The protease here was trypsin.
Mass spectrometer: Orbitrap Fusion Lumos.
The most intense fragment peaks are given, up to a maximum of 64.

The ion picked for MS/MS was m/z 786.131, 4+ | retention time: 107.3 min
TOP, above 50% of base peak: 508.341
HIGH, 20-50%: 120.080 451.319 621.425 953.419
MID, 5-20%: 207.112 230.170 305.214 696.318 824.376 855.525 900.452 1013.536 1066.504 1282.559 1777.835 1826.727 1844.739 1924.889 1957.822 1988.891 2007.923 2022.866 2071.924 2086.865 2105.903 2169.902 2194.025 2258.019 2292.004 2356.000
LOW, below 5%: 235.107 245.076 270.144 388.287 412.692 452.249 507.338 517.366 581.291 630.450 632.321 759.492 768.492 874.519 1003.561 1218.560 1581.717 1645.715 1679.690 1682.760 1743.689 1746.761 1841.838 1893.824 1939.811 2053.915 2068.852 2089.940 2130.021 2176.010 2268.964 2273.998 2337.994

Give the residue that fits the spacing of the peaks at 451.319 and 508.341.
Spacing 57.022 -> glycine (G), residue mass 57.021.

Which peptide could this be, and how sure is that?
[TMTpro]-M[Oxidation]EDQELM[Oxidation]S[Phospho]PEHTLETVSFLGK[TMTpro] (prob. 0.99)

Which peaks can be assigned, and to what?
{"imm. F": 120.080, "internal SF-28": 207.112, "internal SF": 235.107, "internal ED": 245.076, "cleaved tag": 305.214, "y1": 451.319, "b1": 452.249, "y2": 508.341, "b2": 581.291, "y3": 621.425, "b3-64": 632.321, "b3": 696.318, "y4": 768.492, "b4": 824.376, "y5": 855.525, "b5": 953.419, "b6": 1066.504, "b8-98": 1282.559, "b11-98": 1645.715, "b11-64": 1679.690, "b11": 1743.689, "b12-98": 1746.761, "b12-18": 1826.727, "b12": 1844.739, "b13-64": 1893.824, "b13-18": 1939.811, "b13": 1957.822, "b14-98": 1988.891, "b14-64": 2022.866, "b14-18": 2068.852, "b14": 2086.865, "b15-98": 2089.940, "b15-18": 2169.902, "b16-18": 2268.964, "b17-18": 2356.000}

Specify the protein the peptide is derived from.
Nestin (Nes, Q6P5H2), residues 616 to 636.

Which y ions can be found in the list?
y1, y2, y3, y4 and y5.